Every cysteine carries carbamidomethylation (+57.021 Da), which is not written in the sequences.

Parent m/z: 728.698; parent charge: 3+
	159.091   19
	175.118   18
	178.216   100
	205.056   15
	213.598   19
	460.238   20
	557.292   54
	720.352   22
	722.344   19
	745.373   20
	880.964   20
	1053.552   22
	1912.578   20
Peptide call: (-17.03)-QLLEELDKTPWQYPPESK
Posterior probability: 60%
Other possibilities: none
Measured neutral mass: 2183.072 Da
Ions assigned:
W immonium: 159.091
y4: 460.238
y5: 557.292
y6: 720.352
b9: 1053.552

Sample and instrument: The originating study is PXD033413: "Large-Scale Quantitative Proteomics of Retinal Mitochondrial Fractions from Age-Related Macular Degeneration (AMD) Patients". The analysed material came from Homo sapiens. The sample: material: retinal pigment epithelium, organelle-enriched fraction; clinical group: early AMD (Minnesota Grading System stage 2). Digestion protease: trypsin. Which instrument? Orbitrap Fusion Lumos.